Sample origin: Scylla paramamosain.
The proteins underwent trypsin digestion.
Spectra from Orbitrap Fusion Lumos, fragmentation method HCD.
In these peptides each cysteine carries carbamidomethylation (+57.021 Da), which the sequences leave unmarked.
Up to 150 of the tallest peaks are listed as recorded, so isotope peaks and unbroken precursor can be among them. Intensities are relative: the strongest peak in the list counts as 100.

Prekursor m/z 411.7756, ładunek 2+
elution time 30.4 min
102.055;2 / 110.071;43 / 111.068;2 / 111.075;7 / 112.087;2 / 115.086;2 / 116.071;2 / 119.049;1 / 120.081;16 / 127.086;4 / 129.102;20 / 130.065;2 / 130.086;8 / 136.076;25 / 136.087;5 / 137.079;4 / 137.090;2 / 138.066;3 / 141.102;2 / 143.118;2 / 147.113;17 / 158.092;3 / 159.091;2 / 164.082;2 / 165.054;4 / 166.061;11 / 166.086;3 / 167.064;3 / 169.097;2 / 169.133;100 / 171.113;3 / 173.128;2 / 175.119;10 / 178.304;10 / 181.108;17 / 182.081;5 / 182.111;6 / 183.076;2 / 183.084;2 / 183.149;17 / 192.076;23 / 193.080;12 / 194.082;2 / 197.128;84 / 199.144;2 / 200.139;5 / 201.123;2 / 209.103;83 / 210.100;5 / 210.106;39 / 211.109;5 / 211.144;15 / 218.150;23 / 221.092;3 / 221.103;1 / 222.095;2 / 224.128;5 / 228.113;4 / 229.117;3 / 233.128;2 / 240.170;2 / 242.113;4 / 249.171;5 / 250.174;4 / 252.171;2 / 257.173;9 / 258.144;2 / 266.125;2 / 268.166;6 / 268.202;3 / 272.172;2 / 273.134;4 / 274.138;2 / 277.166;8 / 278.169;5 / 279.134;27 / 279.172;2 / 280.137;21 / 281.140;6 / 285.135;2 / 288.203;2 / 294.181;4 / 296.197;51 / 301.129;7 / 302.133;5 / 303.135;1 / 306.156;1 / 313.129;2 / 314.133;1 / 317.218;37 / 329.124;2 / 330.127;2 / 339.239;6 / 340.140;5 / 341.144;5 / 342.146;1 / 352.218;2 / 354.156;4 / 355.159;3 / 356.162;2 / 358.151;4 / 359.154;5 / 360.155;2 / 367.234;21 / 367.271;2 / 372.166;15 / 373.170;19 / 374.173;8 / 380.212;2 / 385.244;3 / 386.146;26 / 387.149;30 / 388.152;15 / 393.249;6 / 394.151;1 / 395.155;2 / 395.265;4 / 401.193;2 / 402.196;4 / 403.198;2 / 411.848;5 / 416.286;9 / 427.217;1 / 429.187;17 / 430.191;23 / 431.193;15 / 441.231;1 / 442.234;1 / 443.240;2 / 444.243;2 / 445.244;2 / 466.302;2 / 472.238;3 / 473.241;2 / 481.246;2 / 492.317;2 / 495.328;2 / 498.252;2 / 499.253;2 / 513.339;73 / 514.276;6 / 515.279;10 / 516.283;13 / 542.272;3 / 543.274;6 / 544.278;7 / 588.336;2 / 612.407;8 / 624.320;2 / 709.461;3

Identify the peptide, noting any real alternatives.
LPVPVVAK [99%]

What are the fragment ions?
- y1-H2O+, 129.102
- y1-NH3+, 130.086
- y1+, 147.113
- a2+, 183.149
- y2-H2O+, 200.139
- y2-NH3+, 201.123
- b2+, 211.144
- y2+, 218.150
- y5++, 257.173
- y3+, 317.218
- y4+, 416.286
- y5+, 513.339
- y6+, 612.407
- y7+, 709.461

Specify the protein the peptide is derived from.
Enoyl-CoA hydratase domain-containing protein 3, mitochondrial (O3P69_009020, A0AAW0TSU6), residues 150 to 157.

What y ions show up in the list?
y1, y2, y3, y4, y5, y6 and y7.

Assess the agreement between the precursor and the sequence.
The calculated m/z is 411.7760, so the error is -1.0 ppm.